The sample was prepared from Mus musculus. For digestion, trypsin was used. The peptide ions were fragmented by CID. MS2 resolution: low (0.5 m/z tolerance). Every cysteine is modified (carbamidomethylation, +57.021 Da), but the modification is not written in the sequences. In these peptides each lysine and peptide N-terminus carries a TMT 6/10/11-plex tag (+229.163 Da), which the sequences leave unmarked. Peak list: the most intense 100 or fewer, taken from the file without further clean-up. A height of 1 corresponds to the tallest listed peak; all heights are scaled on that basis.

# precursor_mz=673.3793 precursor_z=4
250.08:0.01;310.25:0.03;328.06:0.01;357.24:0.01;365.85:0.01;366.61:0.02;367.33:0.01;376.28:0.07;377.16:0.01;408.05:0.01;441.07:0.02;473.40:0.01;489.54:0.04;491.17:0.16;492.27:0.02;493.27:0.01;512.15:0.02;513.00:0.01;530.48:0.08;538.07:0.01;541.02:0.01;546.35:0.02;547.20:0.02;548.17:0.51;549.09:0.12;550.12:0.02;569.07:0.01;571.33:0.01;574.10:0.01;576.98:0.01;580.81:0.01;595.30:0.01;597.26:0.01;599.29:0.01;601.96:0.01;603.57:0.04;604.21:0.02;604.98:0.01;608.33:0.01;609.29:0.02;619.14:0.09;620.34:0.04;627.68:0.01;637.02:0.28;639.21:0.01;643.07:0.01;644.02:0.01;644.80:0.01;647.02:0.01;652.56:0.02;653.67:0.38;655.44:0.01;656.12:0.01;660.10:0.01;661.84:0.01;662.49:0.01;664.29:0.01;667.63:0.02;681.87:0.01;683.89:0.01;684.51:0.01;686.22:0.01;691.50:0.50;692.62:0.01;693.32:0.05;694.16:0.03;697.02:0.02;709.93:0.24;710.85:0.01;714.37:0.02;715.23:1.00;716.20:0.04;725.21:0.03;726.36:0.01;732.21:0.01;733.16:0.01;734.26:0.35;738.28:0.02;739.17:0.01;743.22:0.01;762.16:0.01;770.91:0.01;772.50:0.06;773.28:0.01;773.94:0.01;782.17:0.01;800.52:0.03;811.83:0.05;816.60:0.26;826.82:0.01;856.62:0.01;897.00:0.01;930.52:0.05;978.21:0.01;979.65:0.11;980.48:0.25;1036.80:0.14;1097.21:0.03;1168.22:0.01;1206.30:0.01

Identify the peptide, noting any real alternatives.
INTQEYLDVLGRPMVLAGDK, probability 99%

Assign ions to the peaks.
310.25 y4^2+, 366.61 y5^2+, 376.28 y1, 377.16 y1 M+1, 491.17 y2, 492.27 y2 M+1, 548.17 y3, 549.09 y3 M+1, 619.14 y4, 620.34 y4 M+1, 637.02 y10^2+, 693.32 y11^2+, 709.93 b10^2+, 714.37 y5-18, 715.23 y5-17 or b17^3+, 800.52 y13^2+, 816.60 b12^2+, 930.52 b14^2+, 980.48 b15^2+, 1036.80 b16^2+

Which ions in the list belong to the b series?
b10, b12, b14, b15 and b16.